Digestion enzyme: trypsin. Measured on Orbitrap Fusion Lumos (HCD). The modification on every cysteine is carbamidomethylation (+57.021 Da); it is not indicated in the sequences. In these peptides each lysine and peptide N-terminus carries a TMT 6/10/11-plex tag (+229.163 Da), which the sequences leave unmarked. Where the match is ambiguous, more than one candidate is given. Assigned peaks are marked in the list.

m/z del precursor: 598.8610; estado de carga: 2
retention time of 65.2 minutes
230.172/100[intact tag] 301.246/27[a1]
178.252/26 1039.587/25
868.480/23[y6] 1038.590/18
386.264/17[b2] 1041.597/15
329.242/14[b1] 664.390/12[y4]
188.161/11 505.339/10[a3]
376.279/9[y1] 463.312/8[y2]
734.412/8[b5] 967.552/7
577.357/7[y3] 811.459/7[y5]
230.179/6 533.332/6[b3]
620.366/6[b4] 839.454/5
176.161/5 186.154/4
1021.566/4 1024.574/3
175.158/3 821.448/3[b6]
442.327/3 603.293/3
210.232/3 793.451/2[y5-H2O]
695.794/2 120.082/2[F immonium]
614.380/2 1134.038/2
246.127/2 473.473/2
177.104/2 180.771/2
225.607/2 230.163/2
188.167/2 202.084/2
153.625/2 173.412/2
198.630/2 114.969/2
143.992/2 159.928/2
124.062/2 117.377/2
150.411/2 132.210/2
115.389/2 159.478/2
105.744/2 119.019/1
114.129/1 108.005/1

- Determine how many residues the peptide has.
  Peptide length = 7 residues.

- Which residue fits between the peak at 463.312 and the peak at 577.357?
  The separation is 114.045, consistent with asparagine (N) at residue mass 114.043.

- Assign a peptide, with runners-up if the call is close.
  1. VGFSNSK, probability 0.99